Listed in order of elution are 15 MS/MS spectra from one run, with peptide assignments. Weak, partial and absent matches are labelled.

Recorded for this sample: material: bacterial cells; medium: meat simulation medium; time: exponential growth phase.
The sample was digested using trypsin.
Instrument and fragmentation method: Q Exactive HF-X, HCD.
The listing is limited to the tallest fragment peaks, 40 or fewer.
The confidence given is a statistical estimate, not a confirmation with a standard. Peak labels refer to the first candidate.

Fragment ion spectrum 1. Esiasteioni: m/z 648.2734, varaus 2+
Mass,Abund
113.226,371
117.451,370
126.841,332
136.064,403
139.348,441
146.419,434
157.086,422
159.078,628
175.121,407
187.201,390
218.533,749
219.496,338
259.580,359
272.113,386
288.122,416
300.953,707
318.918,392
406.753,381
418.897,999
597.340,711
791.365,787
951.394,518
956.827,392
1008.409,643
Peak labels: y_1+ (175.121) | y_7+ (791.365) | y_8+ (951.394) | y_9+ (1008.409) | b_3+ (288.122) | a_2+ (159.078)
Call: DATGC[+57.0215]DEATAER
Confidence in the match: 0.80

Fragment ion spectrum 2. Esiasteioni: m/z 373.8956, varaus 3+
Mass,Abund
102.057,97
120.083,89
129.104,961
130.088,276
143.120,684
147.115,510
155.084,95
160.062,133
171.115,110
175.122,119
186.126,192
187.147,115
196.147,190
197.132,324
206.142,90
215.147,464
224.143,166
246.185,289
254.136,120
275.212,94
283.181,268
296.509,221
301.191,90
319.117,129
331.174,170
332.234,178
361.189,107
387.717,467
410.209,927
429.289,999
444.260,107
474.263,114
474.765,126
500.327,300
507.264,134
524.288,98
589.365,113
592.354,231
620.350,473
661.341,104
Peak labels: y_1+ (147.115) | y_2+ (275.212) | y_3+ (332.234) | y_4+ (429.289) | y_4++ (215.147) | y_5+ (500.327) | b_4+ (410.209) | b_5+ (507.264) | b_6+ (620.350) | y_1-H2O+ (129.104) | y_1-NH3+ (130.088) | b_2-H2O+ (224.143) | a_6+ (592.354) | int(GP) (155.084) | int(GK) (186.126) | int(PGK) (283.181)
Call: QIE[-18.0106]GPLAPGKK
Confidence in the match: 0.75

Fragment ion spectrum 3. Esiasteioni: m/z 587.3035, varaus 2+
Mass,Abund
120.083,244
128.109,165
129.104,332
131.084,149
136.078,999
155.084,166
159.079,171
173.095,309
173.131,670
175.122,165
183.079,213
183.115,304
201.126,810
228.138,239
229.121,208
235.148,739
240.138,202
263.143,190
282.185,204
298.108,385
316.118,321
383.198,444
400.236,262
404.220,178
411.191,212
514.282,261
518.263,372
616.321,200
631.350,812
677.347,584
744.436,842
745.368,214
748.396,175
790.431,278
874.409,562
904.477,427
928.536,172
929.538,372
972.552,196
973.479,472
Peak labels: y_6+ (616.321) | y_7+ (745.368) | y_8+ (874.409) | y_9+ (973.479) | b_2+ (201.126) | y_1-H2O+ (129.104) | b_2-H2O+ (183.115) | b_3-H2O+ (282.185) | a_2+ (173.131)
Call: VTVEEVN[-17.0265]AAMK
Confidence in the match: 0.35

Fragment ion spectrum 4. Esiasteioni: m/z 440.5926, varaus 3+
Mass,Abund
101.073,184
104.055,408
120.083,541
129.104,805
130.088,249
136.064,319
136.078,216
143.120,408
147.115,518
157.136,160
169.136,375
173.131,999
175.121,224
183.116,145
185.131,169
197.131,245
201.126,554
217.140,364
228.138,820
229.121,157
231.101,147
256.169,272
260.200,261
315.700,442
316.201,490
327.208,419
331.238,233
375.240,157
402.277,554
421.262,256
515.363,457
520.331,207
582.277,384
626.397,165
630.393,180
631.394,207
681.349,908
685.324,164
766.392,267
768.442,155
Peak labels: y_1+ (147.115) | y_2+ (260.200) | y_3+ (331.238) | y_4+ (402.277) | y_5+ (515.363) | y_1-H2O+ (129.104) | y_1-NH3+ (130.088) | y_6-NH3+ (626.397) | int(LAA) (256.169) | imm. Q (101.073) | imm. M (104.055)
Call: MKTEVSQLAALK isolated at M+1
Confidence in the match: 0.90
Intensity explained: 29%
Backbone bonds with an ion: 5 of 11

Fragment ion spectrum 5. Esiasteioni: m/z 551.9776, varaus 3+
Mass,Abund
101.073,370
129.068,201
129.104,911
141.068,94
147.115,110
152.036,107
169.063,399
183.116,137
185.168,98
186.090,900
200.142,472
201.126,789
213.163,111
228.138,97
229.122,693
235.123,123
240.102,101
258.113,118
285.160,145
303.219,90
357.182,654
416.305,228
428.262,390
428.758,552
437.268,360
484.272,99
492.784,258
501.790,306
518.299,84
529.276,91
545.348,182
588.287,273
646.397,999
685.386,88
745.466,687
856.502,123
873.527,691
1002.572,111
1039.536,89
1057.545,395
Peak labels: y_5+ (588.287) | y_10+ (1057.545) | y_10++ (529.276) | y_13++ (685.386) | b_2+ (186.090) | b_3+ (285.160) | y_10-H2O+ (1039.536) | b_2-NH3+ (169.063) | imm. Q (101.073)
Call: GQVLAKPGTITPHTSF
Confidence in the match: 0.75

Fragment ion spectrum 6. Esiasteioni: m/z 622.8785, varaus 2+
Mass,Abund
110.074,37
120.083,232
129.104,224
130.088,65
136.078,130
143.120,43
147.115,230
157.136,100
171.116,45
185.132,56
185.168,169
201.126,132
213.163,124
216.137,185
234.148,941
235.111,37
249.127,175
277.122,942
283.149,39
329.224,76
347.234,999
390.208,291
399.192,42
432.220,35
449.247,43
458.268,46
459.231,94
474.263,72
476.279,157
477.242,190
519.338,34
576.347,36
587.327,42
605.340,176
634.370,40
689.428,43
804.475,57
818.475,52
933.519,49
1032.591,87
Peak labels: y_1+ (147.115) | y_4+ (519.338) | y_5+ (634.370) | y_7+ (804.475) | y_8+ (933.519) | y_9+ (1032.591) | b_2+ (213.163) | y_1-H2O+ (129.104) | y_1-NH3+ (130.088) | a_2+ (185.168)
Call: VIVEGIN[+0.9840]MIKK
Confidence in the match: 0.90
Intensity explained: 16%
Backbone bonds with an ion: 6 of 10

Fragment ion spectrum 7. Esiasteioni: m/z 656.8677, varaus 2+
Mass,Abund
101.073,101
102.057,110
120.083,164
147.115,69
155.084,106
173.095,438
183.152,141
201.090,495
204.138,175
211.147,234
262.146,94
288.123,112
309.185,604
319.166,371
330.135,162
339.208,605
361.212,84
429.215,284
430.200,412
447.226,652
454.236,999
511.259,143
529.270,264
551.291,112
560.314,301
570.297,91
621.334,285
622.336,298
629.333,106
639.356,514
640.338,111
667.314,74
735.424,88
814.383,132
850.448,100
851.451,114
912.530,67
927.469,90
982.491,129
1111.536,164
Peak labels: no assignments
Call: not identified

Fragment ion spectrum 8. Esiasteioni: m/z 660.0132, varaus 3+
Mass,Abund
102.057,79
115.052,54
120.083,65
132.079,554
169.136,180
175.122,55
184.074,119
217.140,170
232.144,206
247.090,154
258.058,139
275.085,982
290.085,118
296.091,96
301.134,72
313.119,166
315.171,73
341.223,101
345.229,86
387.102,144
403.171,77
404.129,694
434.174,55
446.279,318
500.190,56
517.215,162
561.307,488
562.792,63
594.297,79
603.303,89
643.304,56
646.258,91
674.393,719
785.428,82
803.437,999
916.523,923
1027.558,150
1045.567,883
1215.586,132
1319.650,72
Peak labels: y_11+ (1319.650) | y_3-NH3+ (315.171) | a_2+ (217.140)
Call: LMNSLVPHYYEGQLQGK isolated at M+1
Confidence in the match: 0.50

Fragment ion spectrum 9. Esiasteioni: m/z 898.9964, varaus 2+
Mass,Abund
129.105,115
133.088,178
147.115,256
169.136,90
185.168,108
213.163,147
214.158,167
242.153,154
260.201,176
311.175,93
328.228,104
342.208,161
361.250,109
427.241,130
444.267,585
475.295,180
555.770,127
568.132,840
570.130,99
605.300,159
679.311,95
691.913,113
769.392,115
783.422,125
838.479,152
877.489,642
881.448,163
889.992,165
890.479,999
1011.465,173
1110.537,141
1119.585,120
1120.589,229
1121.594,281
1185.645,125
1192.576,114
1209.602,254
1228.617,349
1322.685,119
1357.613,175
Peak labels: no assignments
Call: no peptide assigned

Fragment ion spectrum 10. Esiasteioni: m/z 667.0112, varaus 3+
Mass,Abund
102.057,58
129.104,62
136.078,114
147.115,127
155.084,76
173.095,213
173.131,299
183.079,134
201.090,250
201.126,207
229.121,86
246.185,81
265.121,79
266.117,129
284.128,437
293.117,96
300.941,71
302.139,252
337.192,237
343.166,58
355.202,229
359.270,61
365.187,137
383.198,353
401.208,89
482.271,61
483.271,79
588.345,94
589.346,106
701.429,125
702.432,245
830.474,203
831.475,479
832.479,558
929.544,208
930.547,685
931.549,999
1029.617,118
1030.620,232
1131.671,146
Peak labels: no assignments
Call: not identified

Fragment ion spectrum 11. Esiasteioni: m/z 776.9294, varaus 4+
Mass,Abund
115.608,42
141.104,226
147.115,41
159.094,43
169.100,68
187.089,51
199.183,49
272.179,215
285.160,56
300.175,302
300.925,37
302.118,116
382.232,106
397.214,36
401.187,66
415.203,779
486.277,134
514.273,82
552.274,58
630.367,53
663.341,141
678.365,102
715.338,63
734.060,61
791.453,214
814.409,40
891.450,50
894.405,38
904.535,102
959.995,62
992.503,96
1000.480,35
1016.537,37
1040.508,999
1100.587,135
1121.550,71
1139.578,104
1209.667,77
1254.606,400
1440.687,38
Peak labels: y_1+ (147.115) | y_10+ (1209.667) | y_16++ (959.995) | y_17++ (1016.537) | y_19++ (1100.587) | y_19+++ (734.060) | b_6+ (678.365) | b_7+ (791.453) | b_8+ (904.535) | a_2+ (199.183)
Call: LLAEHNIIPAIDQVETHPYFSQVDLIK isolated at M+1
Confidence in the match: 0.90
Intensity explained: 16%
Backbone bonds with an ion: 7 of 26

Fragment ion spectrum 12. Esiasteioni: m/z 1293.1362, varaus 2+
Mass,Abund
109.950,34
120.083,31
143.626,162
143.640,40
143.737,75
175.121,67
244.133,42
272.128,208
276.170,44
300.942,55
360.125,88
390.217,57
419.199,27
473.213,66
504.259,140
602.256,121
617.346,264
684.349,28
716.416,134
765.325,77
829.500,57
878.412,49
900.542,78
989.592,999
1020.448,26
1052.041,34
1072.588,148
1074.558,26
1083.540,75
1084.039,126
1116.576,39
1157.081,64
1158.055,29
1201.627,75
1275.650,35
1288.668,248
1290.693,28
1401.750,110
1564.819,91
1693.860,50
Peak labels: y_1+ (175.121) | y_2+ (276.170) | y_3+ (390.217) | y_4+ (504.259) | y_5+ (617.346) | y_6+ (716.416) | y_7+ (829.500) | y_8+ (900.542) | y_10+ (1072.588) | y_11+ (1201.627) | y_12+ (1288.668) | y_13+ (1401.750) | y_14+ (1564.819) | y_15+ (1693.860) | y_19++ (1083.540) | y_20++ (1157.081) | b_3+ (272.128) | b_4+ (419.199) | b_9+ (1020.448) | a_3+ (244.133) | int(PDM[+15.9949]) (360.125) | int(PDM[+15.9949]L) (473.213) | int(PDM[+15.9949]LE) (602.256) | int(PDM[+15.9949]LEY) (765.325) | imm. F (120.083) | y_19++ isotope (1084.039)
Call: DGVFPDM[+15.9949]LEYLSEGDALVLNNTR isolated at M+1
Confidence in the match: 0.98
Intensity explained: 61%
Backbone bonds with an ion: 16 of 22

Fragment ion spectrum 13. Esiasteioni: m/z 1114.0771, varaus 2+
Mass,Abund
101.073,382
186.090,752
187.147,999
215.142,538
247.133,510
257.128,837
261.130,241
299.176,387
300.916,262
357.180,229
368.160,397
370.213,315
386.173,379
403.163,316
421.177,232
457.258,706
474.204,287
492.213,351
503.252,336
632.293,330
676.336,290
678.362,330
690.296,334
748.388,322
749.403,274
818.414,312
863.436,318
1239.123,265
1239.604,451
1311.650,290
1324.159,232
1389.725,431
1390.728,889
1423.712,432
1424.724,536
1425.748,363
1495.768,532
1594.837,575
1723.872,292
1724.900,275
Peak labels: y_2+ (247.133) | y_5+ (503.252) | y_6+ (632.293) | b_3+ (421.177) | b_4+ (492.213) | b_6+ (676.336) | b_8+ (818.414) | b_12+ (1311.650) | b_13+ (1424.724) | b_14+ (1495.768) | b_14++ (748.388) | b_15+ (1594.837) | b_16+ (1723.872) | y_3-H2O+ (357.180) | y_13-H2O+ (1390.728) | b_3-H2O+ (403.163) | b_4-H2O+ (474.204) | int(AGQ) (257.128) | int(GQL) (299.176) | int(AGQL) (370.213) | int(EAGQ) (386.173) | imm. Q (101.073)
Call: EYQALAAAVEHQLAVEAGQLD isolated at M+1
Confidence in the match: 0.99
Intensity explained: 54%
Backbone bonds with an ion: 10 of 20

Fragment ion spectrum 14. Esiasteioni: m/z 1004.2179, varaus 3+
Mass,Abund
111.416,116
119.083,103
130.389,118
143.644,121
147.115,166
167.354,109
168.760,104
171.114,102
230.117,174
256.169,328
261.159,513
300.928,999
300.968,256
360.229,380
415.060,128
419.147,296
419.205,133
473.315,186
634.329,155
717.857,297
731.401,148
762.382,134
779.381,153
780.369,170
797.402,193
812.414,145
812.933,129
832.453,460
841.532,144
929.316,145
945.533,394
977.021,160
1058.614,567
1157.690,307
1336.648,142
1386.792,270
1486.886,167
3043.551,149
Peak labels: y_1+ (147.115) | y_2+ (261.159) | y_3+ (360.229) | y_4+ (473.315) | y_6+ (731.401) | y_7+ (832.453) | y_8+ (945.533) | y_9+ (1058.614) | y_10+ (1157.690) | y_12+ (1386.792) | b_3+ (256.169) | b_6+ (634.329) | b_7+ (797.402) | b_7-H2O+ (779.381) | b_7-NH3+ (780.369) | int(VA) (171.114) | int(TQ) (230.117)
Call: AAIYNTYGPTEATVAVTQVLITEEIVNK isolated at M+2
Confidence in the match: 0.90
Intensity explained: 53%
Backbone bonds with an ion: 13 of 27

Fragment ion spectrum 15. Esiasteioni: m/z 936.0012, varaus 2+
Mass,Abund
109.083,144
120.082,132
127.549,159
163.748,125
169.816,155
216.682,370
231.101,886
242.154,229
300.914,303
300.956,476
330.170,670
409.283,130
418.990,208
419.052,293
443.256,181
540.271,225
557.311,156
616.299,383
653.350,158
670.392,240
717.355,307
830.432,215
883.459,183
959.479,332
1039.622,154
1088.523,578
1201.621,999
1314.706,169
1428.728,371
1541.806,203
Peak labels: y_6+ (616.299) | y_7+ (717.355) | y_8+ (830.432) | y_9+ (959.479) | y_10+ (1088.523) | y_11+ (1201.621) | y_12+ (1314.706) | y_13+ (1428.728) | y_14+ (1541.806) | b_2+ (231.101) | b_3+ (330.170) | b_4+ (443.256) | b_6+ (670.392) | b_5-NH3+ (540.271) | b_6-NH3+ (653.350)
Call: TEVLNILEELTGSD[-18.0106]EVK
Confidence in the match: 0.40
Other possibilities: TEVLNILEELTGS[-18.0106]DEVK [0.25]; TEVLNILEELTGSDE[-18.0106]VK [0.20]